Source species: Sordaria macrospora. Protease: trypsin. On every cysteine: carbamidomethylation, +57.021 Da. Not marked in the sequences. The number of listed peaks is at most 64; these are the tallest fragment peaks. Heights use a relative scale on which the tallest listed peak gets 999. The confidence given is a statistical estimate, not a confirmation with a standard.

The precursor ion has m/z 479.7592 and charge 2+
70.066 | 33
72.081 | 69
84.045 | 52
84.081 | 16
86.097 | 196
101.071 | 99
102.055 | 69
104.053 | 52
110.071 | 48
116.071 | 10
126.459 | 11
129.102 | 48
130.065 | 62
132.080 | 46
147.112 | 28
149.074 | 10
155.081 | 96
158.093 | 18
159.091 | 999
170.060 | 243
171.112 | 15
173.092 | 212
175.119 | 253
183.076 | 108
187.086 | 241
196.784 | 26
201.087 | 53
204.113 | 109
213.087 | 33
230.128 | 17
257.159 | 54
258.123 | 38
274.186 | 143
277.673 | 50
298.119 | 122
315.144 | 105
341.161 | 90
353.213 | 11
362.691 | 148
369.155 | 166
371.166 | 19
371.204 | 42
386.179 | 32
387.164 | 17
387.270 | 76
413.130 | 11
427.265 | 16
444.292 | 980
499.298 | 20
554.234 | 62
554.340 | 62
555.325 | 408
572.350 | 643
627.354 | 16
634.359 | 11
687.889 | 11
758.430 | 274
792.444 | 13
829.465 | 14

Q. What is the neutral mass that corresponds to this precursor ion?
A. 957.504 Da, calculated as (m/z − 1.00728) × 2.

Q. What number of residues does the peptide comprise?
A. It has 8 residues.

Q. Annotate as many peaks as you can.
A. {"175.119": "y1", "274.186": "y2", "387.270": "y3", "444.292": "y4", "572.350": "y5", "758.430": "y6", "829.465": "y7", "201.087": "b2", "387.164": "b3", "158.093": "y1-NH3", "257.159": "y2-NH3", "427.265": "y4-NH3", "555.325": "y5-NH3", "371.204": "y6-NH3²⁺", "183.076": "b2-H2O", "369.155": "b3-H2O", "554.234": "b5-H2O", "102.055": "a1", "173.092": "a2", "171.112": "int GL", "230.128": "int AW-CO", "258.123": "int AW", "315.144": "int WQ", "386.179": "int AWQ", "72.081": "V immonium", "84.045": "E-H2O immonium", "86.097": "L/I immonium", "101.071": "Q immonium", "159.091": "W immonium"}

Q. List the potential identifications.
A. EAWQGLVR - near certain